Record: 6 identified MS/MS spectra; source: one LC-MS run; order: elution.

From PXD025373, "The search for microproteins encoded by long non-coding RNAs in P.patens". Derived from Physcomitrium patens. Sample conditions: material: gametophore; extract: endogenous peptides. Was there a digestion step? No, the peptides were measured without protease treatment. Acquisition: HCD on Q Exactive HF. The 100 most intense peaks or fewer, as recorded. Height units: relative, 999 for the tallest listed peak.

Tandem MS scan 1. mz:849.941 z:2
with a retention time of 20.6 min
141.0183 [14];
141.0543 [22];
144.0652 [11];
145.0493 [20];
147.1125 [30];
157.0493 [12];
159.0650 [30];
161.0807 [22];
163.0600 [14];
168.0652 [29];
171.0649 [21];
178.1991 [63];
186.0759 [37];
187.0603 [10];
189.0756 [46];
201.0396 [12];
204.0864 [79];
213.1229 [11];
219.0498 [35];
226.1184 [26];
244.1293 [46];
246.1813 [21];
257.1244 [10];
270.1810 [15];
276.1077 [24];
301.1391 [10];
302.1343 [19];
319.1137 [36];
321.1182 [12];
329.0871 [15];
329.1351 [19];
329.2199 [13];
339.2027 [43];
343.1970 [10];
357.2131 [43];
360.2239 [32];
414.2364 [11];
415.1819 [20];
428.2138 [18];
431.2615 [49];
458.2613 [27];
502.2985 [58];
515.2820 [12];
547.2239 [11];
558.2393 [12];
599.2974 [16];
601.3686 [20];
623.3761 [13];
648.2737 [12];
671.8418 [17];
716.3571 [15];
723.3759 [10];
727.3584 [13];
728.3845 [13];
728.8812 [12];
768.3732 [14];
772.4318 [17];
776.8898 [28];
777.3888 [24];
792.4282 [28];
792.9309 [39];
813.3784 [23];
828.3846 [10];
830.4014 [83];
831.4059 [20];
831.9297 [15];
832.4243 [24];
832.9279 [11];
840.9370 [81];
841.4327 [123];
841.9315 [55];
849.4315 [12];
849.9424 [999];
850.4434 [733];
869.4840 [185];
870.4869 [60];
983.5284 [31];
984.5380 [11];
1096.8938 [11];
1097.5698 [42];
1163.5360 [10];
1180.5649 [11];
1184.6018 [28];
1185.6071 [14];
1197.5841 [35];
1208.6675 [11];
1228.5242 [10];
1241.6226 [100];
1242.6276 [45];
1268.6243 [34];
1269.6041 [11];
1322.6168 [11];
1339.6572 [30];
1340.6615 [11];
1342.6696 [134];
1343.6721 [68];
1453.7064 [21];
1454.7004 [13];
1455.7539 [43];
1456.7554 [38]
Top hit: DKLTGSNNPGNVAANVK
Est. probability: 0.99
Share of listed intensity explained: 81% | Measured neutral mass: 1697.867 Da
Assigned peaks: 147.1125 is y1+ | 226.1184 is b2-H2O+ | 244.1293 is b2+ | 246.1813 is y2+ | 257.1244 is internal-AAN | 329.2199 is a3+ | 339.2027 is b3-H2O+ | 343.1970 is y3-NH3+ | 357.2131 is b3+ | 360.2239 is y3+ | 414.2364 is y4-NH3+ | 431.2615 is y4+ | 458.2613 is b4+ | 502.2985 is y5+ | 515.2820 is b5+ | 599.2974 is b12++ | 601.3686 is y6+ | 671.8418 is y14++ | 716.3571 is b7+ | 727.3584 is b15++ | 728.3845 is y15++ | 728.8812 is y15++ M+1 | 768.3732 is b16-NH3++ | 772.4318 is y8+ | 776.8898 is b16++ | 777.3888 is b16++ M+1 | 792.4282 is y16++ | 792.9309 is y16++ M+1 | 813.3784 is b8-NH3+ | 830.4014 is b8+ | 831.4059 is b8+ M+1 | 840.9370 is p-H2O++ | 841.4327 is p-NH3++ | 841.9315 is p-NH3++ M+1 | 849.9424 is p++ | 850.4434 is p++ M+1 | 869.4840 is y9+ | 870.4869 is y9+ M+1 | 983.5284 is y10+ | 984.5380 is y10+ M+1 | 1097.5698 is y11+ | 1180.5649 is b12-NH3+ | 1184.6018 is y12+ | 1185.6071 is y12+ M+1 | 1197.5841 is b12+ | 1241.6226 is y13+ | 1242.6276 is y13+ M+1 | 1268.6243 is b13+ | 1339.6572 is b14+ | 1340.6615 is b14+ M+1 | 1342.6696 is y14+ | 1343.6721 is y14+ M+1 | 1453.7064 is b15+ | 1454.7004 is b15+ M+1 | 1455.7539 is y15+ | 1456.7554 is y15+ M+1

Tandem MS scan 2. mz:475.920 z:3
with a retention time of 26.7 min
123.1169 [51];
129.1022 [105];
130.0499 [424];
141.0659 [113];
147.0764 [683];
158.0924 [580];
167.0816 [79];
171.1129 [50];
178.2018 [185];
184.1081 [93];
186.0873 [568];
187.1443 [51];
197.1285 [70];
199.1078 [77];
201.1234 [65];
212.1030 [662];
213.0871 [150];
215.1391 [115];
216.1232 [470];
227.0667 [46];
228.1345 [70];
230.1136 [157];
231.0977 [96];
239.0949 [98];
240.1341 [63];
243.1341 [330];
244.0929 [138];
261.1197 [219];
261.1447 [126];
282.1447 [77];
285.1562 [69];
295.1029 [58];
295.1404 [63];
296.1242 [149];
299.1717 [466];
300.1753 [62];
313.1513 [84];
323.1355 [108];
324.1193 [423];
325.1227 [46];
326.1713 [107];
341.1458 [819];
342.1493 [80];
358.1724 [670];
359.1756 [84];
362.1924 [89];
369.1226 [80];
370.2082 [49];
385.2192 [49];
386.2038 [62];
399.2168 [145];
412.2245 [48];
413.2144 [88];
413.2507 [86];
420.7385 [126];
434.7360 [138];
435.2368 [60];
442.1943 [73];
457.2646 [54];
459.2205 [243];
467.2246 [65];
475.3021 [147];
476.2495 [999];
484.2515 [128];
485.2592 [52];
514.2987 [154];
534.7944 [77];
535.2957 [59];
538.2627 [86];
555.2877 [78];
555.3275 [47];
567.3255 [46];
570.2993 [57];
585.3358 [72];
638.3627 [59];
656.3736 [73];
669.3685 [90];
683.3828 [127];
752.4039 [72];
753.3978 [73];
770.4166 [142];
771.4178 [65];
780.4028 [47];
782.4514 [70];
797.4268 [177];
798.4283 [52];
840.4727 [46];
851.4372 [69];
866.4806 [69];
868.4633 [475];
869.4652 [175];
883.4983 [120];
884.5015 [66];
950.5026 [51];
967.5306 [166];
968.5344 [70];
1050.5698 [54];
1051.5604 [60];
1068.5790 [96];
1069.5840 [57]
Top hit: NALNAAKNAVTPNQ
Est. probability: 0.99
Share of listed intensity explained: 61% | Measured neutral mass: 1424.738 Da
Assigned peaks: 130.0499 is y1-NH3+ | 147.0764 is y1+ | 158.0924 is a2+ | 171.1129 is internal-AV | 184.1081 is internal-PN-CO | 186.0873 is b2+ | 199.1078 is internal-TP | 201.1234 is internal-VT | 212.1030 is internal-PN | 228.1345 is internal-LN | 244.0929 is y2-NH3+ | 261.1197 is y2+ | 282.1447 is b3-NH3+ | 285.1562 is internal-NAV | 295.1404 is internal-TPN-H2O | 299.1717 is b3+ | 300.1753 is b3+ M+1 | 313.1513 is internal-TPN | 341.1458 is y3-NH3+ | 342.1493 is y3-NH3+ M+1 | 358.1724 is y3+ | 359.1756 is y3+ M+1 | 370.2082 is internal-ALNA | 385.2192 is a4+ | 386.2038 is internal-NAVT | 399.2168 is b8++ | 413.2144 is b4+ | 413.2507 is internal-KNAV | 434.7360 is b9++ | 435.2368 is b9++ M+1 | 442.1943 is y4-NH3+ | 459.2205 is y4+ | 467.2246 is b5-NH3+ | 484.2515 is b5+ | 485.2592 is b5+ M+1 | 534.7944 is b11++ | 535.2957 is b11++ M+1 | 538.2627 is b6-NH3+ | 555.2877 is b6+ | 683.3828 is b7+ | 780.4028 is b8-NH3+ | 797.4268 is b8+ | 798.4283 is b8+ M+1 | 840.4727 is a9+ | 851.4372 is b9-NH3+ | 868.4633 is b9+ | 869.4652 is b9+ M+1 | 950.5026 is b10-NH3+ | 967.5306 is b10+ | 968.5344 is b10+ M+1 | 1050.5698 is b11-H2O+ | 1051.5604 is b11-NH3+ | 1068.5790 is b11+ | 1069.5840 is b11+ M+1

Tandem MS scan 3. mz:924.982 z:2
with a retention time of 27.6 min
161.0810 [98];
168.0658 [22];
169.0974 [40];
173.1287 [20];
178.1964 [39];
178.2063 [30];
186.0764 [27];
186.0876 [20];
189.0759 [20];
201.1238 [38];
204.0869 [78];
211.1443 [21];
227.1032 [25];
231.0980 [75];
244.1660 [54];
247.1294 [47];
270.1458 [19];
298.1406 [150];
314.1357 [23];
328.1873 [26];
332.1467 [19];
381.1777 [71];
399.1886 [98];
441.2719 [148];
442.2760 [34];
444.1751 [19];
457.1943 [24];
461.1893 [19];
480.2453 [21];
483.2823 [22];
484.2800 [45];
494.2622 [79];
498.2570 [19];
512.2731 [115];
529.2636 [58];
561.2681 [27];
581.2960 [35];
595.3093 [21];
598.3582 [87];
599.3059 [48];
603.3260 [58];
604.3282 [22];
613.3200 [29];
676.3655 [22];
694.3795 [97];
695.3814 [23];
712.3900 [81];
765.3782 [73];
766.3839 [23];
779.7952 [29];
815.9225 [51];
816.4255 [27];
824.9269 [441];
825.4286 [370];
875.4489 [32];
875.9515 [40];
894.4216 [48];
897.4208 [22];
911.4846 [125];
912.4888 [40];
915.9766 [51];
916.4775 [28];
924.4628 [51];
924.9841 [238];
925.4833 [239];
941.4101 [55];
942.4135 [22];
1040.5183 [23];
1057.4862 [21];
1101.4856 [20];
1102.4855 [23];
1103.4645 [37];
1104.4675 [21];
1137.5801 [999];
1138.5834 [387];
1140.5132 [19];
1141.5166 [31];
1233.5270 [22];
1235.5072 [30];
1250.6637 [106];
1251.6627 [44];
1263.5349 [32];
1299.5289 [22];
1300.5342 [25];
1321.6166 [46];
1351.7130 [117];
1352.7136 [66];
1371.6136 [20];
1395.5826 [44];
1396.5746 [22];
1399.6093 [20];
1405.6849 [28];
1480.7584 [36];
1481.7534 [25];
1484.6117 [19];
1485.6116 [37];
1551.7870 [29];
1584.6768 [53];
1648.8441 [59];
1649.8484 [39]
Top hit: VTPAETLPEPSEPEKPK
Est. probability: 0.99
Share of listed intensity explained: 71% | Measured neutral mass: 1847.949 Da
Assigned peaks: 169.0974 is internal-PA | 173.1287 is a2+ | 201.1238 is b2+ | 211.1443 is internal-LP | 227.1032 is internal-PE | 231.0980 is internal-ET | 244.1660 is y2+ | 270.1458 is internal-TPA | 298.1406 is internal-PAE | 314.1357 is internal-EPS | 399.1886 is internal-TPAE | 480.2453 is b5-H2O+ | 484.2800 is y4-NH3+ | 498.2570 is b5+ | 512.2731 is internal-PAETL | 581.2960 is b6-H2O+ | 598.3582 is y5+ | 599.3059 is b6+ | 676.3655 is y12++ | 694.3795 is b7-H2O+ | 695.3814 is b7-H2O+ M+1 | 712.3900 is b7+ | 815.9225 is y15-H2O++ | 816.4255 is y15-H2O++ M+1 | 824.9269 is y15++ | 825.4286 is y15++ M+1 | 875.4489 is y16++ | 875.9515 is y16++ M+1 | 911.4846 is y8+ | 912.4888 is y8+ M+1 | 915.9766 is p-H2O++ | 916.4775 is p-H2O++ M+1 | 924.9841 is p++ | 925.4833 is p++ M+1 | 1040.5183 is y9+ | 1137.5801 is y10+ | 1138.5834 is y10+ M+1 | 1250.6637 is y11+ | 1251.6627 is y11+ M+1 | 1351.7130 is y12+ | 1352.7136 is y12+ M+1 | 1480.7584 is y13+ | 1481.7534 is y13+ M+1 | 1551.7870 is y14+ | 1648.8441 is y15+ | 1649.8484 is y15+ M+1

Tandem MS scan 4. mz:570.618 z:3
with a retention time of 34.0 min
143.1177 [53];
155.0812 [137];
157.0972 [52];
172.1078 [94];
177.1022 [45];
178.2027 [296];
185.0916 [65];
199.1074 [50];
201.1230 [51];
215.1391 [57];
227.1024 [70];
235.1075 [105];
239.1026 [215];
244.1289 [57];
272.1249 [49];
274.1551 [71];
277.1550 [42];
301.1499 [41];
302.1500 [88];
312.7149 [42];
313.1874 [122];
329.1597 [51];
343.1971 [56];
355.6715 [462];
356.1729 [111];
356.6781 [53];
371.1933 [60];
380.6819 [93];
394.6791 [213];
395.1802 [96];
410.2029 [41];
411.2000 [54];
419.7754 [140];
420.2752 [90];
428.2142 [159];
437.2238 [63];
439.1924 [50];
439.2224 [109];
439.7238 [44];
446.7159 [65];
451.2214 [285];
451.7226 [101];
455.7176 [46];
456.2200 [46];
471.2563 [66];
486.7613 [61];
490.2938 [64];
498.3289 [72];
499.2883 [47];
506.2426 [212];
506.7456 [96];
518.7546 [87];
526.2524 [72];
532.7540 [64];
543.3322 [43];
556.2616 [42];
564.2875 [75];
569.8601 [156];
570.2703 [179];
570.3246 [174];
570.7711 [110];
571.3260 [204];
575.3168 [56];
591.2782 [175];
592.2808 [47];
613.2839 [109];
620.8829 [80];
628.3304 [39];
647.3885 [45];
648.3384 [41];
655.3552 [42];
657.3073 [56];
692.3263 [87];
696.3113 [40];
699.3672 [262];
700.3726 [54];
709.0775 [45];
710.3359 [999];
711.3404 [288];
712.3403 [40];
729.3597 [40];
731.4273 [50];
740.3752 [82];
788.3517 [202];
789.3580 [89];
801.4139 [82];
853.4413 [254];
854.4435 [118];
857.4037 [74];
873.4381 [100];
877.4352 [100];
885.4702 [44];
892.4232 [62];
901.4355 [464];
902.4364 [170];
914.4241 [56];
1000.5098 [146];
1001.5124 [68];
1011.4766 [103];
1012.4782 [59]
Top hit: AKDVGVEPGFPSKDYT
Est. probability: 0.99
Share of listed intensity explained: 43% | Measured neutral mass: 1708.832 Da
Assigned peaks: 199.1074 is b4-NH3++ | 272.1249 is internal-DVG | 277.1550 is b6-NH3++ | 302.1500 is internal-PGF | 313.1874 is internal-PSK | 343.1971 is internal-KDV | 355.6715 is y6++ | 356.1729 is y6++ M+1 | 356.6781 is y6++ M+2 | 371.1933 is internal-DVGV | 428.2142 is internal-PSKD | 471.2563 is b5+ | 506.2426 is y9++ | 506.7456 is y9++ M+1 | 526.2524 is y4+ | 591.2782 is internal-PSKDY | 592.2808 is internal-PSKDY M+1 | 613.2839 is y5+ | 648.3384 is b13-NH3++ | 692.3263 is y6-H2O+ | 699.3672 is b7+ | 700.3726 is b7+ M+1 | 710.3359 is y6+ | 711.3404 is y6+ M+1 | 712.3403 is y6+ M+2 | 853.4413 is b9+ | 854.4435 is b9+ M+1 | 857.4037 is y7+ | 914.4241 is y8+ | 1000.5098 is b10+ | 1001.5124 is b10+ M+1 | 1011.4766 is y9+ | 1012.4782 is y9+ M+1

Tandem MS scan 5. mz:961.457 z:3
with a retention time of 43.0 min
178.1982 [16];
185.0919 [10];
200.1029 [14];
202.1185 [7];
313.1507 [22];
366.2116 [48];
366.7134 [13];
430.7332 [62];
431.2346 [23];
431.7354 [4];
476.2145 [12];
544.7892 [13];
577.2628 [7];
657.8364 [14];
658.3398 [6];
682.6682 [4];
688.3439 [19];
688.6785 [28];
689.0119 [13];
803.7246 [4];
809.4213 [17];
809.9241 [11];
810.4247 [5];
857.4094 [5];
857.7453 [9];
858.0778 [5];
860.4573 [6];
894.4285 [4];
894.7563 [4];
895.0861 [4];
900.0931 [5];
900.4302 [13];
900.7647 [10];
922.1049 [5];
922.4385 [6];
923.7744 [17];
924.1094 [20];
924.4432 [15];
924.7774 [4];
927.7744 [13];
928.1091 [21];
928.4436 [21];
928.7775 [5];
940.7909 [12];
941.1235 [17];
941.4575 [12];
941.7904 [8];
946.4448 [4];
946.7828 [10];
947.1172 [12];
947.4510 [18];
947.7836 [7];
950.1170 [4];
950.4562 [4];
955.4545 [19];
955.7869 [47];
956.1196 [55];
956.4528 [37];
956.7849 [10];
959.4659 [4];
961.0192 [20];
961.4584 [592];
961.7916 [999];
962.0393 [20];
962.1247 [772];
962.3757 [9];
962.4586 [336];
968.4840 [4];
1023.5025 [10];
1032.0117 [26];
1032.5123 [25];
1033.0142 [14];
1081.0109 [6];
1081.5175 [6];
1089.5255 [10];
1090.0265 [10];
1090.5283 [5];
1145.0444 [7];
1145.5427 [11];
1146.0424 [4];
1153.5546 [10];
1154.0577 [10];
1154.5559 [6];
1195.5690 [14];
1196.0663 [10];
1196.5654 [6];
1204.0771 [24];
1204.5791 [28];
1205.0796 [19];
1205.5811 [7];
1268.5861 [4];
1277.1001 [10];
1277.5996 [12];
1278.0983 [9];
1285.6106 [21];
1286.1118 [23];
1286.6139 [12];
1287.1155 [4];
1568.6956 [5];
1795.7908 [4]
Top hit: [Acetyl]-AAQYTQDQSTEFRPELDEPRRTTT
Est. probability: 0.99
Share of listed intensity explained: 91% | Measured neutral mass: 2881.349 Da
Assigned peaks: 185.0919 is b2+ | 200.1029 is internal-AQ | 313.1507 is b3+ | 366.2116 is y6++ | 366.7134 is y6++ M+1 | 430.7332 is y7++ | 431.2346 is y7++ M+1 | 431.7354 is y7++ M+2 | 476.2145 is b4+ | 544.7892 is y9++ | 577.2628 is b5+ | 657.8364 is y11++ | 658.3398 is y11++ M+1 | 809.4213 is y13++ | 809.9241 is y13++ M+1 | 810.4247 is y13++ M+2 | 857.4094 is y21+++ | 857.7453 is y21+++ M+1 | 858.0778 is y21+++ M+2 | 860.4573 is y7+ | 900.0931 is y22+++ | 900.4302 is y22+++ M+1 | 900.7647 is y22+++ M+2 | 923.7744 is y23+++ | 924.1094 is y23+++ M+1 | 924.4432 is y23+++ M+2 | 924.7774 is y23+++ M+3 | 955.4545 is p-H2O+++ | 955.7869 is p-NH3+++ | 956.1196 is p-NH3+++ M+1 | 956.4528 is p-NH3+++ M+2 | 956.7849 is p-NH3+++ M+3 | 959.4659 is y16-NH3++ | 961.4584 is p+++ | 961.7916 is p+++ M+1 | 962.1247 is p+++ M+2 | 962.4586 is p+++ M+3 | 1023.5025 is y17-NH3++ | 1032.0117 is y17++ | 1032.5123 is y17++ M+1 | 1033.0142 is y17++ M+2 | 1081.0109 is y18-NH3++ | 1081.5175 is y18-NH3++ M+1 | 1089.5255 is y18++ | 1090.0265 is y18++ M+1 | 1090.5283 is y18++ M+2 | 1145.0444 is y19-NH3++ | 1145.5427 is y19-NH3++ M+1 | 1146.0424 is y19-NH3++ M+2 | 1153.5546 is y19++ | 1154.0577 is y19++ M+1 | 1154.5559 is y19++ M+2 | 1195.5690 is y20-NH3++ | 1196.0663 is y20-NH3++ M+1 | 1196.5654 is y20-NH3++ M+2 | 1204.0771 is y20++ | 1204.5791 is y20++ M+1 | 1205.0796 is y20++ M+2 | 1205.5811 is y20++ M+3 | 1277.1001 is y21-NH3++ | 1277.5996 is y21-NH3++ M+1 | 1278.0983 is y21-NH3++ M+2 | 1285.6106 is y21++ | 1286.1118 is y21++ M+1 | 1286.6139 is y21++ M+2 | 1287.1155 is y21++ M+3 | 1568.6956 is b13+

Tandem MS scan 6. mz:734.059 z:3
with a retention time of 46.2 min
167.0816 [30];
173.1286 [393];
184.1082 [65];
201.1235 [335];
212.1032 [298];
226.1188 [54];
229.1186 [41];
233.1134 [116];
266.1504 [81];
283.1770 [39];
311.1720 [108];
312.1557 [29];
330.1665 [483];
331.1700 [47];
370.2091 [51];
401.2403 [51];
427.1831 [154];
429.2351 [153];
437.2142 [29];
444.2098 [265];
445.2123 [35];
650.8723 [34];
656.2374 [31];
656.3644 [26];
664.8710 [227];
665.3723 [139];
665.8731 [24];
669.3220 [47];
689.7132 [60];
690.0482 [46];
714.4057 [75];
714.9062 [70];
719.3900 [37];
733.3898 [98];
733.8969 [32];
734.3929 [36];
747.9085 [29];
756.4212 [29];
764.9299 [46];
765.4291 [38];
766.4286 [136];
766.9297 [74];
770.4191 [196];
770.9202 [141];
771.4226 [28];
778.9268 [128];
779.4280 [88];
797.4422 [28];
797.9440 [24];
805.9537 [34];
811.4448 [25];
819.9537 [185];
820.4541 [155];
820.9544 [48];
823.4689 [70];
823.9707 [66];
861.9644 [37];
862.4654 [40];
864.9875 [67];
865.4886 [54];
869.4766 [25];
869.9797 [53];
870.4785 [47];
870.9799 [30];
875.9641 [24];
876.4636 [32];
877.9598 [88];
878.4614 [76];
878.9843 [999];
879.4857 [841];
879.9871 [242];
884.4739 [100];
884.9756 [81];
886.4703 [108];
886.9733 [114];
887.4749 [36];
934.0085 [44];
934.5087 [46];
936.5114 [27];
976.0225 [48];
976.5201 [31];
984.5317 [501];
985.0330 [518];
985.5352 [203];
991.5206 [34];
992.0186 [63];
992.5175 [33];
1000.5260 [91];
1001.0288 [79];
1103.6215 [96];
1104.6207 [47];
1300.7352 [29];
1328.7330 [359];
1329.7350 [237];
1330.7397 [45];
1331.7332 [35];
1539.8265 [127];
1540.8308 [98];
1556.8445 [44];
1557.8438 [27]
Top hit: TVEVPSGKSYIRLTPQPNVD
Est. probability: 0.90
Share of listed intensity explained: 64% | Measured neutral mass: 2199.155 Da
Assigned peaks: 173.1286 is a2+ | 184.1082 is internal-PN-CO | 201.1235 is b2+ | 212.1032 is internal-PN | 226.1188 is internal-PQ | 229.1186 is internal-VE | 233.1134 is y2+ | 311.1720 is internal-PNV | 312.1557 is b3-H2O+ | 330.1665 is b3+ | 331.1700 is b3+ M+1 | 370.2091 is internal-PSGK | 401.2403 is a4+ | 427.1831 is y4-NH3+ | 429.2351 is b4+ | 437.2142 is internal-PQPN | 444.2098 is y4+ | 445.2123 is y4+ M+1 | 669.3220 is y6+ | 766.4286 is b14++ | 766.9297 is b14++ M+1 | 805.9537 is b15-H2O++ | 869.9797 is b16-H2O++ | 870.4785 is b16-H2O++ M+1 | 870.9799 is b16-H2O++ M+2 | 877.9598 is y16-NH3++ | 878.4614 is y16-NH3++ M+1 | 878.9843 is b16++ | 879.4857 is b16++ M+1 | 879.9871 is b16++ M+2 | 886.4703 is y16++ | 886.9733 is y16++ M+1 | 887.4749 is y16++ M+2 | 976.0225 is b18-NH3++ | 976.5201 is b18-NH3++ M+1 | 984.5317 is b18++ | 985.0330 is b18++ M+1 | 985.5352 is b18++ M+2 | 991.5206 is y18-H2O++ | 992.0186 is y18-NH3++ | 992.5175 is y18-NH3++ M+1 | 1000.5260 is y18++ | 1001.0288 is y18++ M+1